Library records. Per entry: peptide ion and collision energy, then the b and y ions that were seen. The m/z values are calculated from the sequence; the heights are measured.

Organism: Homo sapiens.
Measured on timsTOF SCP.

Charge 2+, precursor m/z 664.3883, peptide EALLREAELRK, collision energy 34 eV
303.214	100	y2+
314.171	58	b3+
416.298	90	y3+
616.378	92	y5+
745.420	86	y6+
912.479	64	b8+

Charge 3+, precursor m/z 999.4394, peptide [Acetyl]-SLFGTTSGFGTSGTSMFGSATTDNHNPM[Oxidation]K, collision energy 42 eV
243.134	40	b2+
378.677	44	y6++
390.202	59	b3+
391.201	54	y3+
436.190	100	y7++
447.224	95	b4+
505.244	71	y4+
548.271	61	b5+
718.317	40	y13++
906.388	73	y17++
949.904	65	y18++
972.420	76	y8+
1028.939	68	y20++
1102.473	55	y21++
1130.984	46	y22++
1174.500	54	y23++
1288.559	34	y12+
1304.058	47	y26++

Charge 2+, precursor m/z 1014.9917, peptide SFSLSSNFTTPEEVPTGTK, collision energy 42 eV
503.282	100	y5+
522.256	42	b5+
602.351	54	y6+
609.288	64	b6+
723.331	61	b7+
731.393	30	y7+
870.399	35	b8+
957.489	45	y9+
971.447	24	b9+
1058.536	67	y10+
1072.495	58	b10+
1159.584	24	y11+

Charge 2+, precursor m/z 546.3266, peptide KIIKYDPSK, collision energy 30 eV
331.198	53	y3+
355.270	100	b3+
609.288	46	y5+
737.383	58	y6+
761.456	76	b6+
850.467	50	y7+
963.551	9	y8+

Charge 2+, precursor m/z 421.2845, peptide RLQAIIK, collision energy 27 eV
260.197	100	y2+
270.192	85	b2+
373.281	77	y3+
398.251	66	b3+
469.288	66	b4+
582.372	70	b5+
685.461	41	y6+
695.456	42	b6+

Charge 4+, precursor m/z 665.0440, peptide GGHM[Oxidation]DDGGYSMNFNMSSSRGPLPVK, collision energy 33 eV
343.234	90	y3+
497.172	51	b10++
579.819	18	y11++
610.392	42	y6+
629.198	50	b6+
636.840	75	y12++
686.220	59	b7+
710.374	89	y13++
743.241	85	b8+
767.396	27	y14++
876.432	100	y16++
906.305	63	b9+
940.557	45	y9+
993.337	66	b10+

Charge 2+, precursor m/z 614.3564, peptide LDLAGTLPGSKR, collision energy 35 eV
229.118	42	b2+
303.214	14	y2+
342.202	81	b3+
390.246	23	y3+
413.239	29	b4+
447.267	19	y4+
470.261	28	b5+
544.320	100	y5+
571.309	9	b6+
657.404	50	y6+
684.393	20	b7+
758.452	38	y7+
781.445	29	b8+
815.473	80	y8+
886.510	31	y9+
999.595	13	y10+
1114.621	13	y11+

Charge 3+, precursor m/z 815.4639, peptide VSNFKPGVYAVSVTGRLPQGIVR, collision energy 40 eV
301.151	51	b3+
448.219	84	b4+
576.314	26	b5+
669.404	21	y6+
673.367	46	b6+
691.417	42	y13++
726.936	29	y14++
829.457	46	b8+
831.952	48	b16++
858.002	42	y16++
886.513	32	y17++
888.494	57	b17++
935.039	100	y18++
937.020	40	b18++
999.086	43	y19++
1129.642	39	y21++

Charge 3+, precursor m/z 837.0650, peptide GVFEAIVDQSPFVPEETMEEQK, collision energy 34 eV
304.166	8	b3+
404.214	33	y3+
433.208	29	b4+
504.245	42	b5+
533.257	52	y4+
560.745	100	y9++
610.279	39	y10++
617.329	22	b6+
664.297	41	y5+
716.398	23	b7+
732.340	42	y12++
839.885	36	y14++
894.387	7	y7+
897.399	49	y15++
946.933	28	y16++
959.483	35	b9+
1003.475	20	y17++
1023.430	3	y8+
1046.515	8	b10+
1120.483	39	y9+
1290.636	19	b12+